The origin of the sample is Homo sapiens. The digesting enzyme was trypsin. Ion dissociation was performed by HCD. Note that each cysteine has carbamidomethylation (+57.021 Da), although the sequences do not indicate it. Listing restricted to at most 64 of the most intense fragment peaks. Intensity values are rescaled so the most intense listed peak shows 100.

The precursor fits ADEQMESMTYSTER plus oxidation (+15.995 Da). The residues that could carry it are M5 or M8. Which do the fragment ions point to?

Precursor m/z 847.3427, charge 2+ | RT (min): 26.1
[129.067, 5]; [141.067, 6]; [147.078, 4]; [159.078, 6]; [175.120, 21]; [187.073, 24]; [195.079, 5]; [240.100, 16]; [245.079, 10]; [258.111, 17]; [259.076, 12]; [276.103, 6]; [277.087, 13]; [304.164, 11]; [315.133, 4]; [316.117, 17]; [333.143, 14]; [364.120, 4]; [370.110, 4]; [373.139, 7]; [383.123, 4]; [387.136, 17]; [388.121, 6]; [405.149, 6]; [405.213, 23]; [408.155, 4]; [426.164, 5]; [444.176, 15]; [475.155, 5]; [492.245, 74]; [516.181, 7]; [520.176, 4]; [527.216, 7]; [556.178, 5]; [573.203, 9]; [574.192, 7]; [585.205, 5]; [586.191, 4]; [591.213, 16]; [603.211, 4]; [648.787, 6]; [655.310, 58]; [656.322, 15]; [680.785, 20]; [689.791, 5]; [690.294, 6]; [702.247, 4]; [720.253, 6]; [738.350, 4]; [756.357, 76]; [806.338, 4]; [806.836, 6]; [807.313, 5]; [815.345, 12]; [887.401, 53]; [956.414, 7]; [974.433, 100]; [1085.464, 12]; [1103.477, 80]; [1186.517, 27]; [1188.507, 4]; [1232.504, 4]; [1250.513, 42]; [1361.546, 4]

The modification lies on M5, hence ADEQM(+15.99)ESMTYSTER. y7 at 887.401, y8 at 974.433 and y9 at 1103.477 can be matched with the modification on M5, but not with it on M8.

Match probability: 99%
Assignments: y1 at 175.120 | y2 at 304.164 | y3 at 405.213 | y4 at 492.245 | y5 at 655.310 | y6 at 756.357 | y7 at 887.401 | y8 at 974.433 | y9 at 1103.477 | y10 at 1250.513 | y11^2 at 689.791 | b2 at 187.073 | b3 at 316.117 | b4 at 444.176 | b5 at 591.213 | b6 at 720.253 | y6-H2O at 738.350 | y8-H2O at 956.414 | y9-H2O at 1085.464 | y10-CH4SO at 1186.517 | y10-H2O at 1232.504 | y11-NH3 at 1361.546 | y11-H2O^2 at 680.785 | b4-H2O at 426.164 | b5-CH4SO at 527.216 | b5-H2O at 573.203 | b5-NH3 at 574.192 | b6-H2O at 702.247 | a2 at 159.078 | parent-CH4SO^2 at 815.345 | int EQ-H2O at 240.100 | int DE at 245.079 | int EQ at 258.111 | int M(+15.99)E-H2O at 259.076 | int QM(+15.99) at 276.103 | int M(+15.99)E at 277.087 | int M(+15.99)ES at 364.120 | int DEQ at 373.139 | int EQM(+15.99)-H2O at 387.136 | int EQM(+15.99) at 405.149 | int DEQM(+15.99) at 520.176 | y11^2 13C at 690.294